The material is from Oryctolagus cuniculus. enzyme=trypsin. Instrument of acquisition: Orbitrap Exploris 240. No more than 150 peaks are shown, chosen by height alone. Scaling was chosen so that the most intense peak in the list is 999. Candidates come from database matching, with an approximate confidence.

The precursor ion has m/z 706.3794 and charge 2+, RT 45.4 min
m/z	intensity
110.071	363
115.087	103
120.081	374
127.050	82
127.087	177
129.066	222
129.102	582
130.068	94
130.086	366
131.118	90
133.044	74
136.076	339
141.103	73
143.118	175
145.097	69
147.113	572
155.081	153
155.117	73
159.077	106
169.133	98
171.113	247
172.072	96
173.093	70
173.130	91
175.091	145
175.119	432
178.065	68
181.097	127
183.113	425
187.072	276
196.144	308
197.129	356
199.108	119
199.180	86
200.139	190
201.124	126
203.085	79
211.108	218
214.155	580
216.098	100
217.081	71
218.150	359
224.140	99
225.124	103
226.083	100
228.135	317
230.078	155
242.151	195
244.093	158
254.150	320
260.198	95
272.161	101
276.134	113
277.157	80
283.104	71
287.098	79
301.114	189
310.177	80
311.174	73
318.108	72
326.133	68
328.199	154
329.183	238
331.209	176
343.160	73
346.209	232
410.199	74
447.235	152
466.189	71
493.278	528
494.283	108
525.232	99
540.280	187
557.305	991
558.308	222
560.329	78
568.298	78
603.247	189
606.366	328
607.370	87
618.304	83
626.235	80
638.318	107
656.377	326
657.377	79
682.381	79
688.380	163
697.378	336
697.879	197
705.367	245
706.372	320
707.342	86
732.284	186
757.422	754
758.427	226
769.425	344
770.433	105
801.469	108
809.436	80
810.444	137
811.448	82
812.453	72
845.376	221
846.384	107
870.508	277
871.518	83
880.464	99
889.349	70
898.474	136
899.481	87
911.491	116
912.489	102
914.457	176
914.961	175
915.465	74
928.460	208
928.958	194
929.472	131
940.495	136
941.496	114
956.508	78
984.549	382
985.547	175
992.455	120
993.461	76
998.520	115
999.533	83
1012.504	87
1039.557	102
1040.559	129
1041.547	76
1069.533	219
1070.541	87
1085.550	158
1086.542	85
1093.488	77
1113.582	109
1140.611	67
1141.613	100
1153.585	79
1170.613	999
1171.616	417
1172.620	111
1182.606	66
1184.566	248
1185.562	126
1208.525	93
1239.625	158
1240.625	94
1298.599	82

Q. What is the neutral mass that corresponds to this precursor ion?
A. 1410.744 Da, i.e. (m/z − 1.00728) × 2.

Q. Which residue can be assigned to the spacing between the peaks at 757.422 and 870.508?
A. They sit 113.086 apart, and that matches leucine or isoleucine (L/I) (residue mass 113.084).

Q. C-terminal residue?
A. R = arginine.

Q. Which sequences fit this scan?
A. QIGENLTVPEGVR
Estimated probability: 99%

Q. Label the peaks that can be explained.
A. 175.119 is y1 +R; 331.209 is y3 +GV; 557.305 is y5 +PE; 656.377 is y6 +V; 757.422 is y7 +T; 870.508 is y8 +L; 984.549 is y9 +N; 1113.582 is y10 +E; 1170.613 is y11 +G; 242.151 is b2 +QI; 540.280 is y5-NH3; 1153.585 is y11-NH3; 224.140 is b2-H2O; 225.124 is b2-NH3; 410.199 is b4-H2O; 525.232 is b5-NH3; 638.318 is b6-NH3; 214.155 is a2; 697.378 is precursor-H2O++; 283.104 is GEN-H2O internal; 301.114 is GEN internal; 311.174 is NLT-H2O internal; 329.183 is NLT internal; 558.308 is y5 M+1; 657.377 is y6 M+1; 697.879 is precursor-H2O++ M+1; 758.427 is y7 M+1; 871.518 is y8 M+1; 985.547 is y9 M+1; 1171.616 is y11 M+1; 1172.620 is y11 M+2
Likely co-fragmented peptide: LNDGNEYLFQAK [z=2] - 147.113 is y1; 218.150 is y2; 228.135 is b2; 343.160 is b3; 346.209 is y3; 493.278 is y4; 606.366 is y5; 769.425 is y6; 898.474 is y7; 1069.533 is y9; 1184.566 is y10; 1298.599 is y11